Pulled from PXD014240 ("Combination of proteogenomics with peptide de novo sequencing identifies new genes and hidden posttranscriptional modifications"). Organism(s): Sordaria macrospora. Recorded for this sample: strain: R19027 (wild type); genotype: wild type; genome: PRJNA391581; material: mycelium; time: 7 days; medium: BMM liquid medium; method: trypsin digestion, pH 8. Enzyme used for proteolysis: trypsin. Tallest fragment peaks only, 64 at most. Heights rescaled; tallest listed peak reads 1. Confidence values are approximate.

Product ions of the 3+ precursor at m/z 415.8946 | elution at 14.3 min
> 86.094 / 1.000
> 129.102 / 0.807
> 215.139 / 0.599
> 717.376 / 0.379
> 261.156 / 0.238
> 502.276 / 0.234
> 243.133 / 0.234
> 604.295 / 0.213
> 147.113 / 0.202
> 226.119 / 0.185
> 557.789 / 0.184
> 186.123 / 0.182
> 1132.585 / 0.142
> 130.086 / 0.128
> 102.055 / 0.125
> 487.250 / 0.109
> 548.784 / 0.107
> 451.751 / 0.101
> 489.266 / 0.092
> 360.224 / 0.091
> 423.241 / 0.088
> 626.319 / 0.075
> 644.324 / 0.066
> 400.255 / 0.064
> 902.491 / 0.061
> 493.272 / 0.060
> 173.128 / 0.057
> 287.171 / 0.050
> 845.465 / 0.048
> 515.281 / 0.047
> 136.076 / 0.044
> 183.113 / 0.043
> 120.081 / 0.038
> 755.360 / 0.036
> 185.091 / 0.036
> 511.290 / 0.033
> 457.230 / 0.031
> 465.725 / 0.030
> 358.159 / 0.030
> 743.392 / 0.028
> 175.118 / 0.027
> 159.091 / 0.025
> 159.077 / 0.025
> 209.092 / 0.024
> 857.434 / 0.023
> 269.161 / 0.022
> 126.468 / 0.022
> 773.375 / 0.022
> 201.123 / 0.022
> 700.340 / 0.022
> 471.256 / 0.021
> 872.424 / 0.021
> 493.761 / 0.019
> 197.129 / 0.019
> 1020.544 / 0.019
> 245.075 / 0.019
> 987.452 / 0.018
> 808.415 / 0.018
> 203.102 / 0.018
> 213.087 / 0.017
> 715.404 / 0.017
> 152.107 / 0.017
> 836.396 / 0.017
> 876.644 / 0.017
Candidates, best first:
1. LETGKLDEVNK (near certain)
PTMs: none
Chemical formula: C53H92N14O20
Calculated mass: 1244.6612 Da
Error: +0.6 ppm
Share of listed intensity explained: 81%
Source protein: Hsp90 chaperone protein kinase-targeting subunit (SMACR_01906, A0A8S8ZTC9)
Observed mass: 1244.662 Da
Order not fixed by the main ion series: none
Ions assigned: 147.113 is y1+, 261.156 is y2+, 360.224 is y3+, 489.266 is y4+, 604.295 is y5+, 717.376 is y6+, 845.465 is y7+, 423.241 is y7++, 902.491 is y8+, 451.751 is y8++, 502.276 is y9++, 1132.585 is y10+, 243.133 is b2+, 129.102 is y1-H2O+, 130.086 is y1-NH3+, 471.256 is y4-H2O+, 700.340 is y6-NH3+, 493.761 is y9-NH3++, 557.789 is y10-H2O++, 511.290 is b5-H2O+, 215.139 is a2+, 159.077 is TG internal, 186.123 is GK internal, 245.075 is DE internal, 269.161 is TGK-H2O internal, 287.171 is TGK internal, 358.159 is LDE internal, 400.255 is TGKL internal, 457.230 is LDEV internal, 86.094 is imm L/I, 102.055 is imm E